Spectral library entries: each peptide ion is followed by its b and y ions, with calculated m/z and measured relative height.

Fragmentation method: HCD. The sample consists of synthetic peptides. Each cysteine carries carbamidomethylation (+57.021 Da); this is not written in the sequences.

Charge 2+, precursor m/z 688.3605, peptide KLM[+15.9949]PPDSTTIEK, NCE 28
[
    [147.113, 10] = y1
    [242.186, 5] = b2
    [276.155, 14] = y2
    [389.222, 26] = b3
    [443.721, 1] = b8^2
    [445.727, 3] = y8^2
    [486.274, 1] = b4
    [490.287, 2] = y4
    [494.244, 14] = b9^2
    [494.253, 14] = y9^2
    [567.771, 17] = y10^2
    [591.335, 1] = y5
    [615.308, 2] = b11^2
    [624.313, 3] = y11^2
    [678.367, 9] = y6
    [698.354, 7] = b6
    [785.386, 1] = b7
    [793.394, 2] = y7
    [886.434, 3] = b8
    [890.447, 12] = y8
    [987.482, 100] = b9
    [987.499, 100] = y9
    [1100.566, 11] = b10
    [1134.535, 13] = y10
    [1229.608, 9] = b11
    [1247.619, 6] = y11
]

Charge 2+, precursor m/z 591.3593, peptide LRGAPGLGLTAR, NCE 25
[
    [175.119, 72] = y1
    [270.192, 55] = b2
    [327.214, 6] = b3
    [392.737, 11] = y8^2
    [398.251, 26] = b4
    [460.288, 8] = y4
    [468.785, 15] = b10^2
    [495.304, 21] = b5
    [504.303, 8] = b11^2
    [517.309, 15] = y5
    [534.817, 16] = y11^2
    [665.409, 13] = b7
    [722.431, 13] = b8
    [784.468, 77] = y8
    [835.515, 29] = b9
    [855.505, 8] = y9
    [912.526, 100] = y10
    [936.562, 10] = b10
    [1007.600, 44] = b11
]

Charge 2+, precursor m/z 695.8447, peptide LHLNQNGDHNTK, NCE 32
[
    [251.150, 100] = b2
    [362.203, 14] = y3
    [364.234, 33] = b3
    [499.262, 21] = y4
    [572.268, 10] = b10^2
    [639.303, 32] = y11^2
    [892.427, 12] = b8
    [1027.455, 31] = y9
    [1140.539, 48] = y10
]

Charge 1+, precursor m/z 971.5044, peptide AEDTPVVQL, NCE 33
[
    [201.087, 43] = b2
    [260.160, 30] = y2
    [316.114, 39] = b3
    [359.229, 38] = y3
    [417.162, 100] = b4
    [514.214, 33] = b5
    [555.350, 83] = y5
    [613.283, 56] = b6
    [712.351, 20] = b7
    [840.410, 10] = b8
]

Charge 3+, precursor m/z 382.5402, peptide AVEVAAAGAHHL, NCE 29
[
    [132.102, 4] = y1
    [171.113, 100] = b2
    [203.614, 1] = y3^2
    [239.132, 3] = y4^2
    [267.643, 15] = y5^2
    [269.161, 69] = y2
    [300.155, 41] = b3
    [303.161, 38] = y6^2
    [338.680, 31] = y7^2
    [374.198, 29] = y8^2
    [399.224, 7] = b4
    [406.220, 38] = y3
    [423.733, 7] = y9^2
    [470.261, 6] = b5
    [477.257, 13] = y4
    [488.254, 3] = y10^2
    [534.278, 83] = y5
    [541.298, 2] = b6
    [605.315, 85] = y6
    [676.353, 53] = y7
    [747.390, 72] = y8
    [846.458, 5] = y9
    [975.501, 1] = y10
]

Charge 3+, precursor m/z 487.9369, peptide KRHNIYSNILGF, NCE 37
[
    [166.086, 100] = y1
    [223.108, 54] = y2
    [268.656, 2] = b4^2
    [285.203, 2] = b2
    [325.198, 11] = b5^2
    [336.192, 2] = y3
    [406.730, 13] = b6^2
    [450.246, 10] = b7^2
    [507.267, 60] = b8^2
    [536.305, 7] = b4
    [563.809, 11] = b9^2
    [649.389, 14] = b5
    [812.453, 4] = b6
    [899.485, 3] = b7
    [1013.528, 27] = b8
]

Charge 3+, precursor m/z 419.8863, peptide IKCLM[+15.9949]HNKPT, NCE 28
[
    [120.066, 3] = y1
    [217.118, 100] = y2
    [242.186, 8] = b2
    [298.661, 4] = y5^2
    [345.213, 8] = y3
    [372.179, 3] = y6^2
    [400.201, 2] = b6^2
    [402.217, 5] = b3
    [428.721, 4] = y7^2
    [457.223, 4] = b7^2
    [459.256, 9] = y4
    [508.736, 50] = y8^2
    [515.301, 2] = b4
    [521.270, 8] = b8^2
    [569.797, 2] = b9^2
    [572.784, 64] = y9^2
    [596.315, 14] = y5
    [662.336, 3] = b5
    [743.350, 5] = y6
    [856.435, 3] = y7
    [913.438, 2] = b7
    [1016.465, 2] = y8
]

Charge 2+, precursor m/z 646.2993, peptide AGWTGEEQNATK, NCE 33
[
    [129.066, 8] = b2
    [147.113, 23] = y1
    [248.160, 12] = y2
    [315.145, 21] = b3
    [319.198, 7] = y3
    [416.193, 17] = b4
    [433.241, 12] = y4
    [561.299, 15] = y5
    [582.270, 6] = y10^2
    [690.342, 19] = y6
    [819.384, 14] = y7
    [876.406, 100] = y8
    [977.453, 92] = y9
]

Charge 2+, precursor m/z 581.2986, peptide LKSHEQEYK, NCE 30
[
    [147.113, 18] = y1
    [242.186, 24] = b2
    [310.176, 33] = y2
    [329.218, 6] = b3
    [417.193, 3] = y6^2
    [426.714, 4] = b7^2
    [439.219, 3] = y3
    [460.709, 23] = y7^2
    [466.277, 8] = b4
    [508.246, 4] = b8^2
    [524.757, 42] = y8^2
    [567.277, 9] = y4
    [595.320, 5] = b5
    [696.320, 13] = y5
    [723.378, 3] = b6
    [833.379, 21] = y6
    [852.421, 20] = b7
    [920.411, 100] = y7
    [1015.484, 12] = b8
    [1048.506, 5] = y8
]

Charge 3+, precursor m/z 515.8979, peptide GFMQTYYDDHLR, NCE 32
[
    [175.119, 20] = y1
    [205.097, 42] = b2
    [213.135, 5] = y3^2
    [270.648, 12] = y4^2
    [288.203, 16] = y2
    [328.162, 7] = y5^2
    [336.138, 7] = b3
    [409.693, 30] = y6^2
    [425.262, 46] = y3
    [491.225, 29] = y7^2
    [540.289, 36] = y4
    [541.749, 32] = y8^2
    [565.244, 2] = b5
    [605.778, 7] = y9^2
    [655.316, 67] = y5
    [671.298, 12] = y10^2
    [818.379, 100] = y6
    [981.442, 52] = y7
    [1082.490, 60] = y8
    [1210.549, 2] = y9
]

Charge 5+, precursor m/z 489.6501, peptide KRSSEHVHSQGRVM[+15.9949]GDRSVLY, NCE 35
[
    [182.081, 100] = y1
    [295.165, 8] = y2
    [321.170, 3] = b8^3
    [350.181, 2] = b9^3
    [363.188, 18] = b6^2
    [392.867, 2] = b10^3
    [412.722, 19] = b7^2
    [481.252, 18] = b8^2
    [524.768, 4] = b9^2
    [540.935, 4] = y14^3
    [573.958, 3] = y15^3
    [588.310, 5] = b5
    [619.644, 3] = y16^3
    [634.824, 11] = y11^2
    [698.854, 5] = y12^2
    [717.359, 4] = b19^3
    [725.369, 6] = b6
    [742.370, 11] = y13^2
    [810.899, 2] = y14^2
    [824.437, 6] = b7
]

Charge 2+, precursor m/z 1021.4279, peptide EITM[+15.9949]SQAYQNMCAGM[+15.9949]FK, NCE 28
[
    [243.134, 10] = b2
    [294.181, 37] = y2
    [344.182, 16] = b3
    [491.217, 9] = b4
    [498.238, 64] = y4
    [569.275, 43] = y5
    [578.249, 10] = b5
    [729.306, 69] = y6
    [777.345, 15] = b7
    [849.841, 29] = y14^2
    [860.346, 39] = y7
    [900.365, 36] = y15^2
    [974.389, 79] = y8
    [1102.448, 100] = y9
    [1265.511, 98] = y10
    [1336.548, 90] = y11
    [1464.607, 14] = y12
    [1551.639, 35] = y13
]